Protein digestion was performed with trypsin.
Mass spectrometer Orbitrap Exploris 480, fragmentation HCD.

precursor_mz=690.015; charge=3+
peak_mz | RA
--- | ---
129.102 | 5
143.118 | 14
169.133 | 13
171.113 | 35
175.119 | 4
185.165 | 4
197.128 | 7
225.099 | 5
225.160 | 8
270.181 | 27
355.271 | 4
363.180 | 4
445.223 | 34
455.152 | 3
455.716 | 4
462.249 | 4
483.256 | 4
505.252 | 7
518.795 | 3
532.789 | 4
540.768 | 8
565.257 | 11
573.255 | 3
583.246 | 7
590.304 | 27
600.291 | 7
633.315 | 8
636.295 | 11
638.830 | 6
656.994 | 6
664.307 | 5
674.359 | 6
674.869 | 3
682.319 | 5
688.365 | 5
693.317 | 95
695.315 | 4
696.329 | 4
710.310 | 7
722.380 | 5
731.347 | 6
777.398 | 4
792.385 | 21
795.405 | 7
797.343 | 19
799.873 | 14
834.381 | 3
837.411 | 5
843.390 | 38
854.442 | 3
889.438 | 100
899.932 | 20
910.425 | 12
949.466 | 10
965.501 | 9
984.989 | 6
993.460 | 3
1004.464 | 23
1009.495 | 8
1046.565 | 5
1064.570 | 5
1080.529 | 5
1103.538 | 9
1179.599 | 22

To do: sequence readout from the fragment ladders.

Precursor (3+) at m/z 690.015: neutral mass 2067.023 Da.

Reading from the C-terminal end, the y series starts at water plus a proton (19.018):
y1 175.119: +156.101 = R
y3 363.180: +188.061 = a gap, perhaps G + M, or S + T
y4 462.249: +99.069 = V
y5 565.257: +103.008 = C
y6 636.295: +71.038 = A
y7 693.317: +57.022 = G
y8 792.385: +99.068 = V
y9 889.438: +97.053 = P
y10 1004.464: +115.026 = D
y11 1103.538: +99.074 = V
Step from the last y ion to MH+: 964.49 = an unread stretch

The b series is read from the N-terminus and starts from a proton (1.007):
b2 171.113: +170.106 = a gap, perhaps A + V, or G + L/I
b3 270.181: +99.068 = V
b ion 722.380: +452.199 = an unread stretch
b ion 837.411: +115.031 = D
b ion 965.501: +128.090 = K
b ion 1064.570: +99.069 = V
b ion 1179.599: +115.029 = D

Together the steps give [170.106]V[452.199]DKVDPVGACV[188.061]R, with each open stretch written as its mass.

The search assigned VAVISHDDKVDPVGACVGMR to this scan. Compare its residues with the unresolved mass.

VA accounts for the 170.106 gap (calc. 170.106).
ISHD accounts for the 452.199 gap (calc. 452.202).
GM accounts for the 188.061 gap (calc. 188.062).
Its calculated mass is 2067.024 Da, and the precursor gives 2067.023.

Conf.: 0.99
Fragment matches: 143.118 = a2 | 169.133 = PV-28 internal | 171.113 = b2 | 175.119 = y1 | 197.128 = PV internal | 225.099 = SH internal | 270.181 = b3 | 363.180 = y3 | 445.223 = y9^2 | 455.152 = SHDD internal | 462.249 = y4 | 483.256 = b9^2 | 532.789 = b10^2 | 565.257 = y5 | 590.304 = b11^2 | 600.291 = y17^3 | 633.315 = y18^3 | 636.295 = y6 | 638.830 = b12^2 | 656.994 = y19^3 | 688.365 = b13^2 | 693.317 = y7 | 722.380 = b7 | 731.347 = y14^2 | 792.385 = y8 | 799.873 = y15^2 | 834.381 = y16-18^2 | 837.411 = b8 | 843.390 = y16^2 | 889.438 = y9 | 899.932 = y17^2 | 949.466 = y18^2 | 965.501 = b9 | 984.989 = y19^2 | 1004.464 = y10 | 1046.565 = b10-18 | 1064.570 = b10 | 1103.538 = y11 | 1179.599 = b11